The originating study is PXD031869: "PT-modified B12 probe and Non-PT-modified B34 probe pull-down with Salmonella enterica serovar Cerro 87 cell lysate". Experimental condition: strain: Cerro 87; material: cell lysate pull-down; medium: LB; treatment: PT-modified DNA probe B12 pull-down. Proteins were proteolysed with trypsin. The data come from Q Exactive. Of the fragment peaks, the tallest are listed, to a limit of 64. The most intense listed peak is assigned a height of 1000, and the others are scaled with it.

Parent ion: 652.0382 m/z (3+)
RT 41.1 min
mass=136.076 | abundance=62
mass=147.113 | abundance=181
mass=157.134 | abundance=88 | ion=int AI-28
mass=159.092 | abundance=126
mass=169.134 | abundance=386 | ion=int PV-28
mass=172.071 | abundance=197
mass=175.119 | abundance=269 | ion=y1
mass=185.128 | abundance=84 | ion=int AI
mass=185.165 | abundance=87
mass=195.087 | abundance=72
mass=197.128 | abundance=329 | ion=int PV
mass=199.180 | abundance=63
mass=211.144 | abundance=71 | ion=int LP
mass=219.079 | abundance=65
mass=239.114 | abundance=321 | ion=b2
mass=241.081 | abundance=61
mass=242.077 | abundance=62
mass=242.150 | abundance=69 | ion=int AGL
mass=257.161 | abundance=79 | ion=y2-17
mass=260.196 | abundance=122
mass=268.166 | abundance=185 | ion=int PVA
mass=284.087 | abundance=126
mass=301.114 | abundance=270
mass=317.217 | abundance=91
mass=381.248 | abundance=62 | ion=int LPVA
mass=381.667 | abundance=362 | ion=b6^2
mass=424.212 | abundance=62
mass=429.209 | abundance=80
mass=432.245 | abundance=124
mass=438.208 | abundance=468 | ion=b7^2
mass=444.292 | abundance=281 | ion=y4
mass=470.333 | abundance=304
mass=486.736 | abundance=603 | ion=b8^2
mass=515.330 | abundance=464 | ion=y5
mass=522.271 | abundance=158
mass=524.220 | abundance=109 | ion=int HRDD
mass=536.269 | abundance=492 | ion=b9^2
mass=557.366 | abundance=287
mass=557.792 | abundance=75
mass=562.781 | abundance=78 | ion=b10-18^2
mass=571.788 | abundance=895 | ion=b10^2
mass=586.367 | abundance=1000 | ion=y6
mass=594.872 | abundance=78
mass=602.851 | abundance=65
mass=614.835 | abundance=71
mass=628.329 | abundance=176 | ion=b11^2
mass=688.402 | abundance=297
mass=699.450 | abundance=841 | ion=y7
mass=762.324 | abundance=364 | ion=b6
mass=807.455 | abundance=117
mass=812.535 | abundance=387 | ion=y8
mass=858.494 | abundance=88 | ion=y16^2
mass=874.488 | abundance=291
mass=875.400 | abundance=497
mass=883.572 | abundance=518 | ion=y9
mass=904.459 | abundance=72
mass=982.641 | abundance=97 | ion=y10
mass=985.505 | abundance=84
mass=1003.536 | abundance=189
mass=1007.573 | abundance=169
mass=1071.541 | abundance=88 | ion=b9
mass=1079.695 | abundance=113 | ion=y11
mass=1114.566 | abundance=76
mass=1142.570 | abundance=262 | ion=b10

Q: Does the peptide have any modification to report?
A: None to report.

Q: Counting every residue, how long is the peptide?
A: The peptide is 18 residues long.

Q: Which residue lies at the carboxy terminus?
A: Arginine, R.

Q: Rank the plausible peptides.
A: THHRDDLPVAILAAGLVR (very strong, 99%)

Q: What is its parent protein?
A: DeoR family transcriptional regulator (A6E75_21895, A0A2T9Q3G4), residues 77 to 94.

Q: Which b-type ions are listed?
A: b2, b6, b7, b8, b9, b10 and b11.